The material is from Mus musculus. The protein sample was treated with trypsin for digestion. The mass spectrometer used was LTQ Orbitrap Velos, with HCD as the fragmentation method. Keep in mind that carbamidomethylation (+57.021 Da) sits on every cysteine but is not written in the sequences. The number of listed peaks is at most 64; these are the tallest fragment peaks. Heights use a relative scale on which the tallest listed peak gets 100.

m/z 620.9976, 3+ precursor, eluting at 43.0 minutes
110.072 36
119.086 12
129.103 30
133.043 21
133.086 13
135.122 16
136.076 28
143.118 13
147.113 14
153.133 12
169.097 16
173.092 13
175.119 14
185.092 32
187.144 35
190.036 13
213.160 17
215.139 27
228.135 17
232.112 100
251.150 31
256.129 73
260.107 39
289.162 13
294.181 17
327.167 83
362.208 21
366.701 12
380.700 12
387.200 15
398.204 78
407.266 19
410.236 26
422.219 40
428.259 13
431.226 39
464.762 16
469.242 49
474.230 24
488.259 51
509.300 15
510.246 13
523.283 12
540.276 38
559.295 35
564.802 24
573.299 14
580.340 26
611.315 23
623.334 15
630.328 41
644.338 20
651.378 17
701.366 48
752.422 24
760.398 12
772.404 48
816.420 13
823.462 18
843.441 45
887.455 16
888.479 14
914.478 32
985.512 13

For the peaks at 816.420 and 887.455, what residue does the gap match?
The step is 71.035; alanine (A) has residue mass 71.037 and matches it.

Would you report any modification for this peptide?
Yes. Present: oxidation on M16 and a heavy SILAC label on K17.

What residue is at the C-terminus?
K, lysine.

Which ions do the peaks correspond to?
153.133: y1 +K[Label:13C(6)]; 387.200: y3 +SM[Oxidation]; 474.230: y4 +S; 573.299: y5 +V; 644.338: y6 +A; 816.420: y8 +TA; 887.455: y9 +A; 260.107: b2 +CV; 510.246: b4 +IH; 623.334: b5 +I; 760.398: b6 +H; 380.700: b6++; 431.226: b7++ +T; 523.283: b9++ +LA; 135.122: y1-H2O; 410.236: y4-CH4SO; 509.300: y5-CH4SO; 580.340: y6-CH4SO; 651.378: y7-CH4SO; 752.422: y8-CH4SO; 823.462: y9-CH4SO; 611.315: y12-NH3++; 843.441: b7-H2O; 422.219: b7-H2O++; 564.802: b10-H2O++; 772.404: b15-H2O++; 133.043: a1; 232.112: a2; 110.072: immonium H

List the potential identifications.
CVIHIHTLATAAVSSM[Oxidation]K[Label:13C(6)] (confidence 0.99)

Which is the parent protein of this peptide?
Gamma-adducin (Add3, Q9QYB5), residues 228 to 244.

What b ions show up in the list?
b2, b4, b5, b6, b7 and b9.

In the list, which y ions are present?
y1, y3, y4, y5, y6, y8 and y9.

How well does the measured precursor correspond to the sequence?
Error +0.9 ppm vs. calculated m/z 620.9970.